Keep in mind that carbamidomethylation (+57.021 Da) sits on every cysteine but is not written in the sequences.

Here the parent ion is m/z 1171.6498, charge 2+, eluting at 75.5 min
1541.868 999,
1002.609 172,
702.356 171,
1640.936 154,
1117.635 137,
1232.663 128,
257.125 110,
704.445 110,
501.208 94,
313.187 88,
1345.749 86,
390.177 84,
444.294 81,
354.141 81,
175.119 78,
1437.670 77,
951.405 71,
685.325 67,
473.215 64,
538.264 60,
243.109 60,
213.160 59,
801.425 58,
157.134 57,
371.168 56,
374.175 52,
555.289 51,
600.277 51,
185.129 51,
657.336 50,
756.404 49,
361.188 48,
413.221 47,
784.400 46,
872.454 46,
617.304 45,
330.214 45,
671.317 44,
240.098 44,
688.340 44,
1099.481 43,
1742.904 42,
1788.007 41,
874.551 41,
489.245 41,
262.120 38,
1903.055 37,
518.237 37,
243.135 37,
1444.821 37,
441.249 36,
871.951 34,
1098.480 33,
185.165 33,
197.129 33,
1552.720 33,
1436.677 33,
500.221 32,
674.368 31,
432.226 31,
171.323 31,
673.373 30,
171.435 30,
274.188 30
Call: AIQQNFVPVIDDQGIFIGIVR, probability 99%
PTMs: none; Elemental formula: C108H172N28O30; Theoretical neutral mass: 2341.2794 Da; Share of listed intensity explained: 72%; Backbone bonds with an ion: 16 of 20; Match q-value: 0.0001; Protein match: CBS domain-containing protein (GQ588_09460, A0A857DHS5); Residues: 101-121; Taxon: Dehalobacter restrictus; Order not fixed by the main ion series: A1-I2, G14-I15, F16-I17, G18-I19
Assignments: 175.12 -> y1 | 274.19 -> y2 | 444.29 -> y4 | 704.45 -> y6 | 874.55 -> y8 | 1002.61 -> y9 | 1117.64 -> y10 | 1232.66 -> y11 | 1345.75 -> y12 | 673.37 -> y12^2+ | 1444.82 -> y13 | 1541.87 -> y14 | 1640.94 -> y15 | 1788.01 -> y16 | 185.13 -> b2 | 313.19 -> b3 | 441.25 -> b4 | 555.29 -> b5 | 702.36 -> b6 | 801.43 -> b7 | 538.26 -> b5-17 | 685.33 -> b6-17 | 784.40 -> b7-17 | 157.13 -> a2 | 185.17 -> int. VI-28 | 197.13 -> int. VP | 213.16 -> int. VI | 243.11 -> int. QN | 257.13 -> int. QQ | 262.12 -> int. NF | 361.19 -> int. NFV | 371.17 -> int. QQN | 390.18 -> int. QNF | 489.25 -> int. QNFV | 518.24 -> int. QQNF

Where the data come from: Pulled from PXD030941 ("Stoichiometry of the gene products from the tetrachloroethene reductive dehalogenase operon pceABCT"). Species: Dehalobacter restrictus. For digestion, trypsin was used. Precursors were fragmented using HCD; instrument: Orbitrap Exploris 480.